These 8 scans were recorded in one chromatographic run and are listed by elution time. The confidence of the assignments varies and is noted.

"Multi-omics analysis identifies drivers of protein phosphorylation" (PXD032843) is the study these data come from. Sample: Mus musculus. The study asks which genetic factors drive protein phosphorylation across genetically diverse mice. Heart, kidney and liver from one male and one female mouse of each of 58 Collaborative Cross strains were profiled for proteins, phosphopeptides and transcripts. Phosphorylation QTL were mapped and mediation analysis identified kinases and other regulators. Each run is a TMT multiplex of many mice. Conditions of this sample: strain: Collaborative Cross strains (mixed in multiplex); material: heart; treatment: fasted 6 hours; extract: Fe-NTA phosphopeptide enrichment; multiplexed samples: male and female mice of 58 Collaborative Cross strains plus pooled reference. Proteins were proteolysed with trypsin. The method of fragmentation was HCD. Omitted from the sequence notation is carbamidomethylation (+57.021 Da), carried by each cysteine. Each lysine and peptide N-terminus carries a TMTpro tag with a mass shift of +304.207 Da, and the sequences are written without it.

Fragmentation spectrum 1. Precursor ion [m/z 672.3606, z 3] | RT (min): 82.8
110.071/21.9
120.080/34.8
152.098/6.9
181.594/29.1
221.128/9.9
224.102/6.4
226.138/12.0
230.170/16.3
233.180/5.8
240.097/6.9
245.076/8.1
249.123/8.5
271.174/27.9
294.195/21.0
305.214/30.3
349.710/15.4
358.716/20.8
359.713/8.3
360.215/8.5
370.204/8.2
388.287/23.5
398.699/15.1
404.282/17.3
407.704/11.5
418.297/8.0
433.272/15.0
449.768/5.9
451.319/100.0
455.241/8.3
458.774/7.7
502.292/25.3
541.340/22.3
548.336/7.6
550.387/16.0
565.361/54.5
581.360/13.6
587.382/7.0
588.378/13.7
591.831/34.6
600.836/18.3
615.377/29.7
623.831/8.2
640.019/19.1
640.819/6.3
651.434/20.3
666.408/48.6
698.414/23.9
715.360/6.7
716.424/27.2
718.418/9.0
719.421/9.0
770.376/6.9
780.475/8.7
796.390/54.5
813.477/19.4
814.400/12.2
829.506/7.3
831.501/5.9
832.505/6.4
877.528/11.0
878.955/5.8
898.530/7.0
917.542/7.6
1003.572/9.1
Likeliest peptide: QS[Phospho]LTLSSTFTNK (confidence 99%)
Theoretical neutral mass: 2014.0633 Da | Precursor error: -1.7 ppm | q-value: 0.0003 | Taxon: Mus musculus | Measured neutral mass: 2014.060 Da
What each peak is: 451.319 [y1]; 565.361 [y2]; 796.390 [b4-H2O]; 666.408 [y3]; 120.080 [immonium F]; 305.214 [intact tag]; 615.377 [b3-H3PO4]; 716.424 [b4-H3PO4]; 502.292 [b2-H3PO4]; 813.477 [y4]; 433.272 [b1]; 814.400 [b4]; 221.128 [internal TF-CO]; 1003.572 [b7-H3PO4]; 249.123 [internal TF]; 548.336 [y2-NH3]; 829.506 [b5-H3PO4]

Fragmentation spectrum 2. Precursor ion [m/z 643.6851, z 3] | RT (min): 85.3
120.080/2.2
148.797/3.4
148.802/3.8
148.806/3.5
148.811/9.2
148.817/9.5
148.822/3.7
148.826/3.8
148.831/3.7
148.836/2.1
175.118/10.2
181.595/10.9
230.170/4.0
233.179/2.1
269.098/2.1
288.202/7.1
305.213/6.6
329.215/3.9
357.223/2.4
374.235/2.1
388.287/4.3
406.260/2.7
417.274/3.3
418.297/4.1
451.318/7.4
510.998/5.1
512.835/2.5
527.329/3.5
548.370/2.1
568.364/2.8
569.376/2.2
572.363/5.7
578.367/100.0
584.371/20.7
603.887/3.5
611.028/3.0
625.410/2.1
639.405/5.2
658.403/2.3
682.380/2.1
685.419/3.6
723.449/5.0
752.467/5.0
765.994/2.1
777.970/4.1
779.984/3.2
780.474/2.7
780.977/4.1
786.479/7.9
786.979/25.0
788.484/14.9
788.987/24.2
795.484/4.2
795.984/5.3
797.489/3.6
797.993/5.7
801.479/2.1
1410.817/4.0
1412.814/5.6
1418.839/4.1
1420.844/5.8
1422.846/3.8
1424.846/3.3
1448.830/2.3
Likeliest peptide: LSSKLS[Phospho]AVS[Phospho]LR (confidence 90%)
Theoretical neutral mass: 1928.0394 Da | Precursor error: -3.1 ppm | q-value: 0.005 | Taxon: Mus musculus | Measured neutral mass: 1928.033 Da
What each peak is: 175.118 [y1]; 288.202 [y2]; 305.213 [intact tag]; 639.405 [b7-H3PO4^2]; 418.297 [b1]; 603.887 [b6-H3PO4^2]; 527.329 [y5-H3PO4]; 611.028 [parent-H3PO4^3]; 512.835 [b4^2]; 357.223 [y3-H3PO4]; 569.376 [b5^2]

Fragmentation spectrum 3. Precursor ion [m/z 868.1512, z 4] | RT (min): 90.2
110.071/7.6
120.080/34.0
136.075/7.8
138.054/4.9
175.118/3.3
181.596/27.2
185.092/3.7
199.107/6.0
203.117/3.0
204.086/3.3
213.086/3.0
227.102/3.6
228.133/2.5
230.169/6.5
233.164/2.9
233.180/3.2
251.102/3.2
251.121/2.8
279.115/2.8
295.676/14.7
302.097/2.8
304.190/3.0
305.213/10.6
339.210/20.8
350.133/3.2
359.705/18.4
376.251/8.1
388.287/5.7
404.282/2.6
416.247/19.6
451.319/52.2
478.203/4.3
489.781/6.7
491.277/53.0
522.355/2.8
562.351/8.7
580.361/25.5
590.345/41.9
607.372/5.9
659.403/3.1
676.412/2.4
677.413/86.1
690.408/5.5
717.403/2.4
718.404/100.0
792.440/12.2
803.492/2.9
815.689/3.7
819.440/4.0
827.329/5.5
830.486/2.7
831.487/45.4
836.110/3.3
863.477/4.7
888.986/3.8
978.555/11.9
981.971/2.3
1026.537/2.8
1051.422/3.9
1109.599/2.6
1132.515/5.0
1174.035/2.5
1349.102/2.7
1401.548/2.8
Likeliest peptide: ADVQLFMADDAYSHHS[Phospho]GVDYADPEK (confidence 45%) / ADVQLFMADDAYS[Phospho]HHSGVDYADPEK (confidence 40%) / ADVQLFMADDAY[Phospho]SHHSGVDYADPEK (confidence 10%)
Too few site-determining ions to place the modification firmly.
Measured neutral mass: 3468.576 Da
What each peak is for the leading candidate: 718.404 [b4]; 677.413 [y3]; 491.277 [b2]; 451.319 [y1]; 831.487 [b5]; 590.345 [b3]; 120.080 [immonium F]; 580.361 [y2]; 339.210 [y3^2]; 792.440 [y4]; 978.555 [b6]; 305.213 [intact tag]; 562.351 [a3]; 376.251 [b1]; 136.075 [immonium Y]; 110.071 [immonium H]; 199.107 [internal PE-CO]; 690.408 [a4]; 863.477 [y5]; 185.092 [internal DP-CO]; 227.102 [internal PE]; 251.102 [internal YS]; 350.133 [internal DAY]; 659.403 [y3-H2O]; 213.086 [internal DP]; 803.492 [a5]; 302.097 [internal ADD]; 251.121 [internal FM-CO]; 1026.537 [y6]; 279.115 [internal FM]; 1109.599 [b7]; 228.133 [internal VQ]

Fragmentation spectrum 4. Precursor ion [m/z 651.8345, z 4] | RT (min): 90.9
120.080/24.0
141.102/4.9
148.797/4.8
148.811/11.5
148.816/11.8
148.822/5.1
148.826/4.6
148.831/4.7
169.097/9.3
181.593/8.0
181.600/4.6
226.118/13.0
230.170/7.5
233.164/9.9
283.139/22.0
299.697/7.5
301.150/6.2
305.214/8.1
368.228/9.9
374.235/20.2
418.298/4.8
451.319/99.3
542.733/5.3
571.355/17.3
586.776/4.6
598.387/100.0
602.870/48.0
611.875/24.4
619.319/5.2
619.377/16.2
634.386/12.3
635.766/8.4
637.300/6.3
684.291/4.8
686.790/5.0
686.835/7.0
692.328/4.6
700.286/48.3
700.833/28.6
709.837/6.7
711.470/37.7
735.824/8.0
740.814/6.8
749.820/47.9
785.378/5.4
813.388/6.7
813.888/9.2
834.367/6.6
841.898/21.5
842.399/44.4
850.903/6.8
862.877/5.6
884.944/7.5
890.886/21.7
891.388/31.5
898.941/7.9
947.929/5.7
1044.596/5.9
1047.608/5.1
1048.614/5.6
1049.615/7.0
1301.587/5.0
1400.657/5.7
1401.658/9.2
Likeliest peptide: S[Phospho]PDREDGEEVPAGGILFK (confidence 99%)
Theoretical neutral mass: 2603.3129 Da | Precursor error: -1.6 ppm | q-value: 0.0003 | Taxon: Mus musculus | Measured neutral mass: 2603.309 Da
What each peak is: 598.387 [y2]; 451.319 [y1]; 700.286 [b9^2]; 749.820 [b10^2]; 711.470 [y3]; 891.388 [b14^2 iso1]; 700.833 [b10-H3PO4^2]; 120.080 [immonium F]; 283.139 [internal PAGG]; 890.886 [b14^2]; 841.898 [b14-H3PO4^2]; 226.118 [internal PAG]; 169.097 [internal PA]; 813.888 [b13-H3PO4^2 iso1]; 1401.658 [b10-H3PO4 iso1]; 635.766 [b8^2]; 305.214 [intact tag]; 299.697 [y2^2]; 740.814 [b10-H2O^2]; 813.388 [b13-H3PO4^2]; 1400.657 [b10-H3PO4]; 542.733 [b6^2]; 1301.587 [b9-H3PO4]; 141.102 [internal PA-CO]; 684.291 [b3]; 586.776 [b8-H3PO4^2]

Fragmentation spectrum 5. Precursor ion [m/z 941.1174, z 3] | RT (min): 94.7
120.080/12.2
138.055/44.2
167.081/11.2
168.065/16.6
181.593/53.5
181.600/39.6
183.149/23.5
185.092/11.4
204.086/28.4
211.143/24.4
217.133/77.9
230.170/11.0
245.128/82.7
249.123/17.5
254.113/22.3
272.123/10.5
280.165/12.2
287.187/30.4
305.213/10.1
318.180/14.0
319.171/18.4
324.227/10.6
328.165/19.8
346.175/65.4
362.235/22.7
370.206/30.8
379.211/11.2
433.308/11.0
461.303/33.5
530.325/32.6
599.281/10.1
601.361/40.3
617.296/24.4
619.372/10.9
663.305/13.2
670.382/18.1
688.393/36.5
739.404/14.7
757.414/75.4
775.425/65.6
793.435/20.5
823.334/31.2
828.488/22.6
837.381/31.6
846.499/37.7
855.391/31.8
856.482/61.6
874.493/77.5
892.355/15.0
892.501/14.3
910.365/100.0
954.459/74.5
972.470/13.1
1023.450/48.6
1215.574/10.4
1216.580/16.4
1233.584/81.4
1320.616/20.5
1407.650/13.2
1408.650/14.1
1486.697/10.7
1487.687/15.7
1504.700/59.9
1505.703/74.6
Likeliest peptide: GVS[Phospho]ASSVPFTPSSPLLSCSQEGSR (confidence 50%) / GVSAS[Phospho]SVPFTPSSPLLSCSQEGSR (confidence 45%)
Too few site-determining ions to place the modification firmly.
Taxon: Mus musculus | Measured neutral mass: 2820.330 Da
What each peak is for the leading candidate: 910.365 [y8]; 245.128 [internal PF]; 1233.584 [y11]; 217.133 [internal PF-CO]; 874.493 [b7-H3PO4]; 1505.703 [y14 iso1]; 954.459 [b7-H2O]; 775.425 [b6-H3PO4]; 346.175 [internal PFT]; 1504.700 [y14]; 1023.450 [y9]; 601.361 [b4-H3PO4]; 688.393 [b5-H3PO4]; 461.303 [b2]; 530.325 [b3-H3PO4]; 855.391 [b6-H2O]; 823.334 [y7]; 211.143 [internal PL]; 617.296 [y11^2]; 183.149 [internal PL-CO]; 362.235 [b1]; 254.113 [internal PSS-H2O]; 1320.616 [y12]; 328.165 [internal PFT-H2O]; 319.171 [y3]; 249.123 [internal FT]; 1216.580 [b9]; 1487.687 [y14-NH3]; 892.355 [y8-H2O]; 1408.650 [y13 iso1]; 1407.650 [y13]; 663.305 [y6]; 972.470 [b7]; 120.080 [immonium F]; 185.092 [internal PS]; 167.081 [internal PS-H2O]; 433.308 [a2]; 1486.697 [y14-H2O]; 324.227 [internal PLL]; 272.123 [internal PSS]; 1215.574 [y11-H2O]; 305.213 [intact tag]

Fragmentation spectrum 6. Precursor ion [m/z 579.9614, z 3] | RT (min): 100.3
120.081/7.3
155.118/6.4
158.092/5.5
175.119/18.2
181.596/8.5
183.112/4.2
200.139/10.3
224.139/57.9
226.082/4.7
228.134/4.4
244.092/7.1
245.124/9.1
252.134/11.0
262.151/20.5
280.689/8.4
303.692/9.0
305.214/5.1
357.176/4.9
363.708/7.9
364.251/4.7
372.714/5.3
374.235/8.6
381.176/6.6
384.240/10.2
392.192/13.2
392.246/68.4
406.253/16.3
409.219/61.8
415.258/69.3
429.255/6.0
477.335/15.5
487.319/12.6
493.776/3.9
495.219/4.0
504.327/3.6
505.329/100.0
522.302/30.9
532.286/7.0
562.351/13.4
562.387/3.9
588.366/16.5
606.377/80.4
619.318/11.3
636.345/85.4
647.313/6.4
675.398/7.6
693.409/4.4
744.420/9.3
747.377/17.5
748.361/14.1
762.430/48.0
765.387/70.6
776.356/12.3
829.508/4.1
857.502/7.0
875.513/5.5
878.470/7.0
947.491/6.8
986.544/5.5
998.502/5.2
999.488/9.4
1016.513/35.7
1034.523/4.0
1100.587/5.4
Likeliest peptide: SLTSS[Phospho]LENIFSR (confidence 95%)
Theoretical neutral mass: 1736.8671 Da | Precursor error: -2.7 ppm | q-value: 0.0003 | Taxon: Mus musculus | Measured neutral mass: 1736.862 Da
What each peak is: 505.329 [b2]; 636.345 [y5]; 606.377 [b3]; 765.387 [y6]; 392.246 [b1]; 409.219 [y3]; 762.430 [b5-H3PO4]; 522.302 [y4]; 262.151 [y2]; 175.119 [y1]; 747.377 [y6-H2O]; 588.366 [b3-H2O]; 477.335 [a2]; 748.361 [y6-NH3]; 392.192 [y3-NH3]; 487.319 [b2-H2O]; 619.318 [y5-NH3]; 200.139 [internal NI-CO]; 245.124 [y2-NH3]; 675.398 [b4-H2O]; 120.081 [immonium F]; 244.092 [internal EN]; 878.470 [y7]; 947.491 [y8-H3PO4]; 158.092 [y1-NH3]; 875.513 [b6-H3PO4]; 305.214 [intact tag]; 357.176 [internal LEN]; 364.251 [a1]; 226.082 [internal EN-H2O]; 693.409 [b4]; 228.134 [internal NI]; 1034.523 [y9-H3PO4]

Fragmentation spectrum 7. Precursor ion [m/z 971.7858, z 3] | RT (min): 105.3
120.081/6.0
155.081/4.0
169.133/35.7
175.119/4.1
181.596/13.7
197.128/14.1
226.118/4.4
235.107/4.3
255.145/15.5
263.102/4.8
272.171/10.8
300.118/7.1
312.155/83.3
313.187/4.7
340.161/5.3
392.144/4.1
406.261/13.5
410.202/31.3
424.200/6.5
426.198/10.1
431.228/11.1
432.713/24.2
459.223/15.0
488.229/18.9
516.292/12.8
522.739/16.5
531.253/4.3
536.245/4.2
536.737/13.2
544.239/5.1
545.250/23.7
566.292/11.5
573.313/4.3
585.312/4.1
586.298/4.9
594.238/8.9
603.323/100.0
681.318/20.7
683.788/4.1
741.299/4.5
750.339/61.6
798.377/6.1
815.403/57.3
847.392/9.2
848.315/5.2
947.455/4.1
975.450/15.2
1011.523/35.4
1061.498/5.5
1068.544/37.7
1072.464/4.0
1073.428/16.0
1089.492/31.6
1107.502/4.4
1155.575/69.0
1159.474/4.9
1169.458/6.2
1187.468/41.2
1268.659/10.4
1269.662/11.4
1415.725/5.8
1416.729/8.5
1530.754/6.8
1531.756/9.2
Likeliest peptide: TCDS[Phospho]PQNPVDFISGPVPDSPFPR (confidence 99%)
Theoretical neutral mass: 2912.3377 Da | Precursor error: -0.7 ppm | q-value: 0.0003 | Taxon: Mus musculus | Measured neutral mass: 2912.336 Da
What each peak is: 603.323 [y5]; 312.155 [internal PVD]; 1155.575 [y11]; 750.339 [b4-H3PO4]; 815.403 [y7]; 1187.468 [b7]; 1068.544 [y10]; 169.133 [internal PV-CO]; 1011.523 [y9]; 1089.492 [b7-H3PO4]; 681.318 [b3]; 1073.428 [b6]; 255.145 [y2-NH3]; 975.450 [b6-H3PO4]; 459.223 [internal PVDF]; 197.128 [internal PV]; 406.261 [b1]; 516.292 [y4]; 566.292 [b2]; 1269.662 [y12 iso1]; 272.171 [y2]; 1268.659 [y12]; 426.198 [internal NPVD]; 847.392 [b5-H3PO4]; 1531.756 [y14 iso1]; 1416.729 [y13 iso1]; 300.118 [internal PDS]; 1530.754 [y14]; 1169.458 [b7-H2O]; 798.377 [y7-NH3]; 120.081 [immonium F]; 1415.725 [y13]; 340.161 [internal PQN]; 848.315 [b4]; 544.239 [internal PDSPF]; 586.298 [y5-NH3]; 1159.474 [a7]; 263.102 [internal DF]; 226.118 [internal PQ]; 235.107 [internal DF-CO]; 175.119 [y1]; 585.312 [y5-H2O]; 155.081 [internal GP]

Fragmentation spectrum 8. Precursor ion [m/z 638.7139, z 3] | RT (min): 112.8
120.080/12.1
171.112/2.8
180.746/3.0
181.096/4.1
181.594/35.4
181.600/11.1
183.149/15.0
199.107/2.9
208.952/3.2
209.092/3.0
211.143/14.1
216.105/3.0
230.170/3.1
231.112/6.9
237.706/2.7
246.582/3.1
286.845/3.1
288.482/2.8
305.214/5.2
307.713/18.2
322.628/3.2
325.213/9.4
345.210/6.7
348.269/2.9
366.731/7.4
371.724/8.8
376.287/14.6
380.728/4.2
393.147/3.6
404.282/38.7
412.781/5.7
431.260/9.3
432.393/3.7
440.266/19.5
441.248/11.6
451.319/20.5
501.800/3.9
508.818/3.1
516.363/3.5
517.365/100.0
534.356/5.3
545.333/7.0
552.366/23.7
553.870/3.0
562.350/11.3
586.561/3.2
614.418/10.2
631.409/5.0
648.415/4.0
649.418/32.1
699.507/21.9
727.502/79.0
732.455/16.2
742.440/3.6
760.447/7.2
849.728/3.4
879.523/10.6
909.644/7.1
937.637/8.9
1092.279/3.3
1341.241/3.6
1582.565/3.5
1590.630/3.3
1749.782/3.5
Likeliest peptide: VLPLPIFT[Phospho]PTK (confidence 99%)
Theoretical neutral mass: 1913.1288 Da | Precursor error: -4.7 ppm | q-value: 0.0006 | Measured neutral mass: 1913.120 Da
What each peak is: 517.365 [b2]; 727.502 [b4]; 404.282 [b1]; 649.418 [y3]; 552.366 [y2]; 699.507 [a4]; 451.319 [y1]; 440.266 [y5-H3PO4^2]; 732.455 [y4-H3PO4]; 183.149 [internal LP-CO]; 376.287 [a1]; 211.143 [internal LP]; 120.080 [immonium F]; 879.523 [y5-H3PO4]; 614.418 [b3]; 325.213 [y3^2]; 937.637 [b6]; 366.731 [y4-H3PO4^2]; 909.644 [a6]; 545.333 [y7-H3PO4^2]; 534.356 [y2-H2O]; 305.214 [intact tag]; 631.409 [y3-H2O]; 181.096 [internal PT-H2O]; 199.107 [internal PT]; 171.112 [internal PT-CO]